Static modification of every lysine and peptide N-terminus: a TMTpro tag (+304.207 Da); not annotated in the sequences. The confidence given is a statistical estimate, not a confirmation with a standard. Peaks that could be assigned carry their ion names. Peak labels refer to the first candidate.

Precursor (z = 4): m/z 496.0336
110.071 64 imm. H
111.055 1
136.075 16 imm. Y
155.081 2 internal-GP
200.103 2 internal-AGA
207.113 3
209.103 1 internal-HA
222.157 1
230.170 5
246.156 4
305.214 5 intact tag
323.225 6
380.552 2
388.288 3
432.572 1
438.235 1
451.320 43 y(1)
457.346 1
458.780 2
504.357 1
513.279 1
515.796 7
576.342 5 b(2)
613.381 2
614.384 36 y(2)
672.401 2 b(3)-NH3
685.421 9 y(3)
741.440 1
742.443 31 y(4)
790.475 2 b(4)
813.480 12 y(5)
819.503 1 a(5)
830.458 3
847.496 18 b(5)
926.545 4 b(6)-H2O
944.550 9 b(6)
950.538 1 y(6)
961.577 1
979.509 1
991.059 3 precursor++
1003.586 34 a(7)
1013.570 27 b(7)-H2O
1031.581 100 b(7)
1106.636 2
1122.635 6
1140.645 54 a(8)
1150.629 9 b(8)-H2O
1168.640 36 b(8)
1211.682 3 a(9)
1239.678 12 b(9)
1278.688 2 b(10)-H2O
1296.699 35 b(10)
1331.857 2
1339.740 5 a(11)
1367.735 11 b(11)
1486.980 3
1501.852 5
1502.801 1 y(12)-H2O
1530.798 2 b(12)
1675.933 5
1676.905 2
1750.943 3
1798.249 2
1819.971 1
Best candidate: RDLTGPSHAGAYK (99%)
Mods: only the fixed ones | Chemical formula: C75[13C]14H143N21[15N]4O25 | Calculated mass: 1980.1038 Da | Error: +0.8 ppm | Precursor neutral mass: 1980.105 Da

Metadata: The sample was sourced from Mus musculus. Sample details: strain: C57BL/6J; genotype: wild type; mixed in run: ages 6, 15, 24 and 30 months. The peptides result from digestion with trypsin. Spectra from Orbitrap Fusion Lumos.